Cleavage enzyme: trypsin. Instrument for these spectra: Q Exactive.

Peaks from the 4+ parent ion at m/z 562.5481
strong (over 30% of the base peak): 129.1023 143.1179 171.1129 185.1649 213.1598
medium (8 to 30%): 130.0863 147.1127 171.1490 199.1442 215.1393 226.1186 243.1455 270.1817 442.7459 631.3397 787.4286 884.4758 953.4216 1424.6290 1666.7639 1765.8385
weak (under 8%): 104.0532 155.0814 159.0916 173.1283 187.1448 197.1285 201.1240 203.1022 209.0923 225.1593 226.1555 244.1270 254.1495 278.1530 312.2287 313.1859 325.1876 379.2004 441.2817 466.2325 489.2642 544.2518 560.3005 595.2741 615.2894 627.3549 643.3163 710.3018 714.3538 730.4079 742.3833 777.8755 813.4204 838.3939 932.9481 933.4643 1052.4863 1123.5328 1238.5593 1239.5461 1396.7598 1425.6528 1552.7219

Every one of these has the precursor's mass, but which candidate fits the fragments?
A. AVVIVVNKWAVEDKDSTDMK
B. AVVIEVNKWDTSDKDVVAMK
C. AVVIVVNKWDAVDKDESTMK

Chosen: C (AVVIVVNKWDAVDKDESTMK). The counts of b and y ions that match are 10 for A, 5 for B and 18 for C.

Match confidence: 99%
Fragment annotation: 147.1127 (y1), 278.1530 (y2), 379.2004 (y3), 466.2325 (y4), 595.2741 (y5), 710.3018 (y6), 838.3939 (y7), 953.4216 (y8), 1052.4863 (y9), 1123.5328 (y10), 1238.5593 (y11), 1424.6290 (y12), 1552.7219 (y13), 1666.7639 (y14), 1765.8385 (y15), 932.9481 (y16++), 171.1129 (b2), 270.1817 (b3), 129.1023 (y1-H2O), 130.0863 (y1-NH3), 143.1179 (a2), 171.1490 (VV-CO internal), 185.1649 (VI-CO internal), 199.1442 (VV internal), 213.1598 (VI internal), 243.1455 (NK internal), 244.1270 (DK internal), 312.2287 (VVI internal), 313.1859 (VVN internal), 441.2817 (VVNK internal), 544.2518 (NKWD internal), 104.0532 (M immonium), 159.0916 (W immonium)